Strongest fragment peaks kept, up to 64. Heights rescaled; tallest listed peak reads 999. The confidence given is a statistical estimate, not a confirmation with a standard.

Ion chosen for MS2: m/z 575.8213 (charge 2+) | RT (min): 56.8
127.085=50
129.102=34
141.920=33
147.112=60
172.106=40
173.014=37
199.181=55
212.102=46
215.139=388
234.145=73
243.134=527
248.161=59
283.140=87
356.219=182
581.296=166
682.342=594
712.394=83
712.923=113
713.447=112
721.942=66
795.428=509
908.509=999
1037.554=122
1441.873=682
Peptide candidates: {"LELLTGFETK": "99%"}
Modifications: none
Chemical formula: C53H87N11O17
Calculated mass: 1149.6281 Da
Precursor mass error: -0.1 ppm
Backbone bonds with an ion: 7 of 9
From protein: Phospholipid scramblase (scramb2, Q9VZW1)
Protein positions: 73-82
Taxon: Drosophila melanogaster
Neutral mass: 1149.628 Da
Order taken from the database: G6-E8
Peak assignments: 129.102 (y1-H2O), 147.112 (y1), 215.139 (a2), 243.134 (b2), 248.161 (y2), 356.219 (b3), 581.296 (y5), 682.342 (y6), 795.428 (y7), 908.509 (y8), 1037.554 (y9)

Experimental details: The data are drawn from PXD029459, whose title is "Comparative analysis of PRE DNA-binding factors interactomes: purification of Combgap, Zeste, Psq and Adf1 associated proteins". The sample was prepared from Drosophila melanogaster. Sample details: strain: S2 cells; material: nuclear extract; extract: immunoprecipitation eluate. Peptides were produced with trypsin as the protease. The mass spectrometer used for acquisition was Orbitrap Fusion Lumos.